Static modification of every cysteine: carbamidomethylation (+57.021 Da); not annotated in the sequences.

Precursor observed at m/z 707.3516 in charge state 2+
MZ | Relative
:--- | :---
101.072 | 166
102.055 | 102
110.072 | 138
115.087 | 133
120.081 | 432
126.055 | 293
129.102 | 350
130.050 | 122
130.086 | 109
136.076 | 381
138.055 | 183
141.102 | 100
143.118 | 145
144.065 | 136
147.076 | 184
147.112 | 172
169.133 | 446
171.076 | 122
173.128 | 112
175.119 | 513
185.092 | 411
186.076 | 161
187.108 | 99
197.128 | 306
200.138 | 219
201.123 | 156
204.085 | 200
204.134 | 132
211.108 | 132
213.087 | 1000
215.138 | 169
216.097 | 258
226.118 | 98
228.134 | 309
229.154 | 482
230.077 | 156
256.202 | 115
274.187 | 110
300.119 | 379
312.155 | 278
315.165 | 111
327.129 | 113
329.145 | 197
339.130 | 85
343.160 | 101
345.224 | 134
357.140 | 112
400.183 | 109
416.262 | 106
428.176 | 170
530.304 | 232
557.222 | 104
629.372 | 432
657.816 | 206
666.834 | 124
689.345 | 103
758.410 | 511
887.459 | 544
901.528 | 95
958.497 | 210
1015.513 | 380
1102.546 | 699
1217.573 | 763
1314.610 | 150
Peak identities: y1 +R 175.119, y2 +V 274.187, y3 +A 345.224, y4 +A 416.262, y5 +N 530.304, y6 +V 629.372, y7 +E 758.410, y8 +E 887.459, y9 +A 958.497, y10 +G 1015.513, y11 +S 1102.546, y12 +D 1217.573, y13^2 +P 657.816, b2 +VP 197.128, b3 +D 312.155, a2 169.133, internal SGA 216.097, internal PDS 300.119, internal EVN 343.160, internal PDSG 357.140, internal PDSGA 428.176, internal PDSGAE 557.222, E immonium 102.055
Best hit: VPDSGAEEVNAAVR
Estimated probability: 99%
Modified residues: none; Chemical formula: C58H96N18O23; Calculated monoisotopic mass: 1412.6896 Da; Precursor error: -0.7 ppm; Explained intensity: 46%; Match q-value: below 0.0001; Protein: 2-aminomuconic semialdehyde dehydrogenase (aldh8a1, Q66I21); Position in protein: 39-52; Precursor neutral mass: 1412.689 Da

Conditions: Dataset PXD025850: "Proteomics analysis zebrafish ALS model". Organism of origin: Danio rerio. Conditions of this sample: material: whole larvae; time: 6 days post fertilization. Protease used: trypsin. Measurements were performed with Q Exactive as the instrument.